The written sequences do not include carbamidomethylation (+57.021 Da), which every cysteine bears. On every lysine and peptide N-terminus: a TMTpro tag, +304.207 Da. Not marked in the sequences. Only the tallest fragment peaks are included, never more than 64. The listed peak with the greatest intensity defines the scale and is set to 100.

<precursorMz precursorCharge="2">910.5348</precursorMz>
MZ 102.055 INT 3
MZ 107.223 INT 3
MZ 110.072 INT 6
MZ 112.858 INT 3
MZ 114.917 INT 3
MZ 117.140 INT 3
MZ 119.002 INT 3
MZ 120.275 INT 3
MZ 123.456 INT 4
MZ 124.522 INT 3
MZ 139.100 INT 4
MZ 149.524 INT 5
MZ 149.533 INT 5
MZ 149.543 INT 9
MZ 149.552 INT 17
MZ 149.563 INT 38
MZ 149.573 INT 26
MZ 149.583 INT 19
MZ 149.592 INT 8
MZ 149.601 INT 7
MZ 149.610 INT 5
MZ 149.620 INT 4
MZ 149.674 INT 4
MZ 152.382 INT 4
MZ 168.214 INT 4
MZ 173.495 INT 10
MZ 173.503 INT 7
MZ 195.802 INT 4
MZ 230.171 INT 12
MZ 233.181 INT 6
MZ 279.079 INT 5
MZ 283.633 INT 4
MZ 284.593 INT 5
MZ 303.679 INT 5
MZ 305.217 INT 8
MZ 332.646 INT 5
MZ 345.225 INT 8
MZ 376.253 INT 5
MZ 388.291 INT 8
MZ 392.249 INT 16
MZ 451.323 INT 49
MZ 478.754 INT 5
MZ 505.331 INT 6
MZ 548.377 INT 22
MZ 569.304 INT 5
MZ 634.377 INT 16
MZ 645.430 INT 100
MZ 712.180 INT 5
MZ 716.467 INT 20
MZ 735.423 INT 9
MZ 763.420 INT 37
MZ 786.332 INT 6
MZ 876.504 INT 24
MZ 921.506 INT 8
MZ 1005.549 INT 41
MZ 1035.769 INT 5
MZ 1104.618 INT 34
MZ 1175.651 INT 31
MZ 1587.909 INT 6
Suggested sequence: SIEEIEVAPPK
ID confidence: 99%
Molecular formula: C70[13C]14H140N14[15N]4O25
Share of listed intensity explained: 57%
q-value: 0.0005
Specificity: one end was not made by the enzyme
Residues the ladder does not order: none
Assigned peaks: {"y3": 645.430, "y1": 451.323, "b6": 1005.549, "b4": 763.420, "b7": 1104.618, "b8": 1175.651, "b5": 876.504, "y2": 548.377, "y4": 716.467, "b1": 392.249, "b3": 634.377, "a4": 735.423, "cleaved tag": 305.217, "b2": 505.331, "immonium E": 102.055}

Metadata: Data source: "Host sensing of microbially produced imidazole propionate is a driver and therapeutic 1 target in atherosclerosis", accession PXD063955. Organism of origin: Mus musculus. Proteins were cut into peptides with trypsin. Fragmentation was carried out by HCD, with Orbitrap Fusion as the instrument.